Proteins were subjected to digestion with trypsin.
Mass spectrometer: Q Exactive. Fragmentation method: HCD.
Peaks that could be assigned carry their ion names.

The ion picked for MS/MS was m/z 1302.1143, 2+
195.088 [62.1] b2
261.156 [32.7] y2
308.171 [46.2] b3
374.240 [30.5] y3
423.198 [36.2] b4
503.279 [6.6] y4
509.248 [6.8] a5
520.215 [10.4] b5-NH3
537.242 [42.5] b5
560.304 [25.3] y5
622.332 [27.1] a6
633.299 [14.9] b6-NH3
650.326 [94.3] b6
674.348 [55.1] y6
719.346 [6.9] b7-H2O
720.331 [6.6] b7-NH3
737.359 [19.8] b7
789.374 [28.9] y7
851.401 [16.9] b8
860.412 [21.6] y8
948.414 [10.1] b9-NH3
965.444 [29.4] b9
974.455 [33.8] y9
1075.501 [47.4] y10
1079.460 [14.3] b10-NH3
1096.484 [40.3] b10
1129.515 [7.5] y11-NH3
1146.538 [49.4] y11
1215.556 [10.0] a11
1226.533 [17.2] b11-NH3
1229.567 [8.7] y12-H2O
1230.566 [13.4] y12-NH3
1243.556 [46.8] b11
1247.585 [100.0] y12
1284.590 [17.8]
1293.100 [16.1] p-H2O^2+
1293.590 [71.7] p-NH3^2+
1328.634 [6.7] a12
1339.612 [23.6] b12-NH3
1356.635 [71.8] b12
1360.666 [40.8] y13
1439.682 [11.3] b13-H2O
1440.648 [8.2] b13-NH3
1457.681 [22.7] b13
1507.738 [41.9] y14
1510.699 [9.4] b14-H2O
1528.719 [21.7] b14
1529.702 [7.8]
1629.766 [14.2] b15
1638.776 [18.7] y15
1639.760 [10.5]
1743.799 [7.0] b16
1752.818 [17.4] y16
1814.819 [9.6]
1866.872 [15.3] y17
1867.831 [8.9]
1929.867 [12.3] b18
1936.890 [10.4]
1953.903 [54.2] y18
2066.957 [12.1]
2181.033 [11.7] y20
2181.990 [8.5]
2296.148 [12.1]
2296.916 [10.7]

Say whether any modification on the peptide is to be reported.
No, none.

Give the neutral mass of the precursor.
It comes to 2602.214 Da, via (m/z − 1.00728) × 2.

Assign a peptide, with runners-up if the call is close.
GHLDNISNNMFITATNADNGELNK (0.99)

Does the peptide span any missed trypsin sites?
No missed cleavages.

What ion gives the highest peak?
It is y12 at m/z 1247.585: the last 12 residues (TATNADNGELNK), charge 1+.

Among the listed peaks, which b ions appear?
b2, b3, b4, b5, b6, b7, b8, b9, b10, b11, b12, b13, b14, b15, b16 and b18.

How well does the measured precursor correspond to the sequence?
The calculated m/z is 1302.1114, so the error is +2.3 ppm.